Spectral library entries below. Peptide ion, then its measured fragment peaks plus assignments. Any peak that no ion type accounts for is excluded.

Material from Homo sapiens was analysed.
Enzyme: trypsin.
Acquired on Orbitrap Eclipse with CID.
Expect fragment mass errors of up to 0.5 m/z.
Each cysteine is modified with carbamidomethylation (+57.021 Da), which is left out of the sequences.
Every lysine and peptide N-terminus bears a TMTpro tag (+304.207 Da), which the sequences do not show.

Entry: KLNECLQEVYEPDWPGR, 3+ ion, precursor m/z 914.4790
515.29	62	y4
516.29	16	y4 iso1
547.44	8	b4 2+
627.45	16	b5 2+
684.07	20	b6 2+
727.40	43	y6
728.37	13	y6 iso1
748.09	39	b7 2+
803.64	10	b8-H2O 2+
812.60	83	b8 2+
853.80	7	b9-NH3 2+
856.33	12	y7
862.18	82	b9 2+
943.75	31	b10 2+
1008.25	100	b11 2+
1019.50	28	y8
1020.48	13	y8 iso1
1114.30	78	b13 2+
1118.57	15	y9
1119.60	10	y9 iso1
1247.60	14	y10
1248.65	8	y10 iso1
Confidence in the match: confident, 99%